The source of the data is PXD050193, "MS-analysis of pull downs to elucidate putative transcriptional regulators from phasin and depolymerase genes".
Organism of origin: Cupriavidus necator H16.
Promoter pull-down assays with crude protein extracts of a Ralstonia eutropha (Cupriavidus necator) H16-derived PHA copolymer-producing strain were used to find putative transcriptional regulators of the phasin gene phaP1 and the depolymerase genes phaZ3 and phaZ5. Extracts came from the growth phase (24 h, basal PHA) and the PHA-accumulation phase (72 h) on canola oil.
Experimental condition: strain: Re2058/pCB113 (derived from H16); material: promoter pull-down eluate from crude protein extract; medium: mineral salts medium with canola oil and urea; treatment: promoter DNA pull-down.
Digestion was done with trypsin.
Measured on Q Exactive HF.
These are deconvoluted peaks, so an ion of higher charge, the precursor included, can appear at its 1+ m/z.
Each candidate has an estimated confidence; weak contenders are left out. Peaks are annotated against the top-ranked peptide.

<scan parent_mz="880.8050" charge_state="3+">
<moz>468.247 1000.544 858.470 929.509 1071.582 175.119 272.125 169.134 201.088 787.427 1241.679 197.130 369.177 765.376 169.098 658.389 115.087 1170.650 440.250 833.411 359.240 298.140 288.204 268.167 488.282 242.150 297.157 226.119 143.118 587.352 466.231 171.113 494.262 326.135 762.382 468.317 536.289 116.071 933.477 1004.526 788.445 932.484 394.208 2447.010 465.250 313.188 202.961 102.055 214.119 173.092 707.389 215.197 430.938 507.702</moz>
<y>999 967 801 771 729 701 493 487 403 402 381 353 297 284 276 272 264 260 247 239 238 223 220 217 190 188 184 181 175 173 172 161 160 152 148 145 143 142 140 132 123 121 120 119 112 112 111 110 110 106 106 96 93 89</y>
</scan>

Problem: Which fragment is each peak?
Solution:
175.119  y1
288.204  y2
359.240  y3
488.282  y4
587.352  y5
658.389  y6
787.427  y7
858.470  y8
929.509  y9
1000.544  y10
1071.582  y11
536.289  y11++
1170.650  y12
1241.679  y13
201.088  b2
272.125  b3
369.177  b4
468.247  b5
765.376  b8
933.477  b10
173.092  a2
440.250  a5
143.118  int AV-CO
169.098  int AP
169.134  int PV-CO
171.113  int AV
197.130  int PV
214.119  int AAA
226.119  int PQ
242.150  int AAV
268.167  int APV
297.157  int APQ
298.140  int EAP
313.188  int AAVA
394.208  int PAPQ
466.231  int PAEPA
494.262  int PVPAE
102.055  imm(E)

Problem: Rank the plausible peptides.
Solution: AEAPVPAEPAPQAAVAVAAAAEAVEAIR
ID confidence: high, 99%

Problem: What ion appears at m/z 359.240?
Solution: The peak at m/z 359.240 is the ion y3, which here means the last 3 residues (AIR), charge 1+.

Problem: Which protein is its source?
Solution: Ribonuclease E (cafA2, Q0K8K8), residues 829 to 856.

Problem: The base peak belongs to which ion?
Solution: What appears at m/z 468.247 is b5, namely the first 5 residues (AEAPV), charge 1+.